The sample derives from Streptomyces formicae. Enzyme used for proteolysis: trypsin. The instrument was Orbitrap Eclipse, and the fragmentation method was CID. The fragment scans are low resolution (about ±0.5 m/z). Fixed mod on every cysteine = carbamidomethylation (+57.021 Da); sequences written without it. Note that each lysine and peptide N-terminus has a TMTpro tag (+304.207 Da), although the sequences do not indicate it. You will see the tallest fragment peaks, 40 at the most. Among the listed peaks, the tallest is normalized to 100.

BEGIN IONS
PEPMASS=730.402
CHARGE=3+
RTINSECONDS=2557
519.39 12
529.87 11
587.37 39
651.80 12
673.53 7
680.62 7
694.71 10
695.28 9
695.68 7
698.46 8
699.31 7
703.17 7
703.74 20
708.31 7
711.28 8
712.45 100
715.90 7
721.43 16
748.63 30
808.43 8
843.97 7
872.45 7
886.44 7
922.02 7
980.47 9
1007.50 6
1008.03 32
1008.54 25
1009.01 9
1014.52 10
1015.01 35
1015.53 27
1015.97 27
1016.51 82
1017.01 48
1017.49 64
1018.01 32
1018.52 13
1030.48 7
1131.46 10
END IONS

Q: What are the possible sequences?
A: LKAHDEQNAAGVGDR
Reliability: very high, 99%

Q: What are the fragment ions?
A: 529.87 is b4 2+ | 587.37 is b5 2+ | 651.80 is b6 2+ | 715.90 is b7 2+ | 808.43 is b9 2+ | 843.97 is b10 2+ | 872.45 is b11 2+ | 886.44 is y14 2+ | 922.02 is b12 2+ | 1008.03 is b14 2+ | 1016.51 is y10 | 1131.46 is y11

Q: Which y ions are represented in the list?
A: y10, y11 and y14.